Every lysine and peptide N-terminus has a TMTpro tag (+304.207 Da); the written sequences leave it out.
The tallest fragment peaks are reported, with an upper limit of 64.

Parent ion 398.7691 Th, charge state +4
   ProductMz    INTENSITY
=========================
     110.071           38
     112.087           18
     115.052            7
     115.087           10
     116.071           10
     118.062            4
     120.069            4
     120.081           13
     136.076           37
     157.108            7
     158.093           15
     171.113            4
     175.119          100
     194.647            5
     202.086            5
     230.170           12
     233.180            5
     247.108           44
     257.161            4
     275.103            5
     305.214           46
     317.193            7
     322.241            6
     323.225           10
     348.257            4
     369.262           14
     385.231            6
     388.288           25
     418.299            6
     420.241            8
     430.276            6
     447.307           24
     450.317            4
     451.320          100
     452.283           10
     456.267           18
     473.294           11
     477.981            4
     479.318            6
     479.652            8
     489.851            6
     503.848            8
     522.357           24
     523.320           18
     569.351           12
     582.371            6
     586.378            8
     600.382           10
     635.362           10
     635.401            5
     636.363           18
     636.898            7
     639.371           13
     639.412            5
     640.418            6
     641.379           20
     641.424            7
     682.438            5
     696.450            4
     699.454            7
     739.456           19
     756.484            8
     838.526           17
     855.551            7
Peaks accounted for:
175.119  y1 +R
473.294  y4 +AAR
586.378  y5 +I
756.484  y7 +GL
855.551  y8 +V
369.262  b1++ +K
447.307  b3++ +VG
503.848  b4++ +L
157.108  y1-H2O
158.093  y1-NH3
385.231  y3-NH3
456.267  y4-NH3
569.351  y5-NH3
682.438  y6-NH3
739.456  y7-NH3
838.526  y8-NH3
112.087  imm(R-NH3)
305.214  intact tag
Call: KVGLIAARR (confidence 0.99)
Chemical formula: C59[13C]14H132N18[15N]4O16; Calculated monoisotopic mass: 1591.0543 Da; Precursor mass error: -4.4 ppm; Explained intensity: 37%; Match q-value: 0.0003; Protein: Large ribosomal subunit protein uL2 (RPL8, P62917); Protein's organism: Homo sapiens; Stretches of unproven order: A6-R8

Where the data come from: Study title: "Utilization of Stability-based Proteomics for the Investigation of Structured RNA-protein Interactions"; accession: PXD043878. Source organism: Homo sapiens. Recorded for this sample: strain: LNCaP; material: nuclear lysate. The digesting enzyme was trypsin. These are HCD spectra acquired on Orbitrap Exploris 480.